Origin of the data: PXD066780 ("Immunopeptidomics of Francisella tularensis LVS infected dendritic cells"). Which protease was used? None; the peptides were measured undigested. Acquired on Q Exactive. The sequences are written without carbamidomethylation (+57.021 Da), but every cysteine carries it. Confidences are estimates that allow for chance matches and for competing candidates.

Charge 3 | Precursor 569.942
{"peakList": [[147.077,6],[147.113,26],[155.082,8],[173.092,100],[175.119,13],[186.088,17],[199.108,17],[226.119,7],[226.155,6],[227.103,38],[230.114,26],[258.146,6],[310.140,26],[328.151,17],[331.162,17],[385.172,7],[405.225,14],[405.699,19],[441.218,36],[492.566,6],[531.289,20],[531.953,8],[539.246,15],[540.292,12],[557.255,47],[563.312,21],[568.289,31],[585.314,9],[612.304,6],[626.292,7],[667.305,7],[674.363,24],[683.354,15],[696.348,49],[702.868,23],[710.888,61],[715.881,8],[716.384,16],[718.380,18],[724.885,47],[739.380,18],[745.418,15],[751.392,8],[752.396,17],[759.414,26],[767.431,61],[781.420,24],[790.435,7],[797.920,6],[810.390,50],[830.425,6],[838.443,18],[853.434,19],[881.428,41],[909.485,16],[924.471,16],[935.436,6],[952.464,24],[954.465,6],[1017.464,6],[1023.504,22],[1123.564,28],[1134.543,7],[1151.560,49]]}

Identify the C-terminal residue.
G, that is, glycine.

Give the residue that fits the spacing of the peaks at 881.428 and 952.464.
The residue mass of alanine (A) is 71.037, which matches the gap of 71.036.

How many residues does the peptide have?
Residues: 16.

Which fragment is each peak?
ion	m/z
y2+ +PG	173.092
y3+ +G	230.114
y4+ +T	331.162
y6+ +PE	557.255
b3+ +RFT	405.225
b4+ +Y	568.289
b5+ +Q	696.348
b6+ +N	810.390
b6++	405.699
b7+ +A	881.428
b7++	441.218
b8+ +A	952.464
b9+ +A	1023.504
b10+ +Q	1151.560
y2-H2O+	155.082
y6-H2O+	539.246
y7-H2O+	667.305
b8-NH3+	935.436
b10-NH3+	1134.543
a4+	540.292
a7+	853.434
a8+	924.471
a10+	1123.564
internal-NA	186.088
internal-PE-CO	199.108
internal-QP	226.119
internal-PE	227.103
internal-PET-H2O	310.140
internal-PET	328.151
internal-PETG	385.172

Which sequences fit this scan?
RFTYQNAAAQPETGPG (0.99)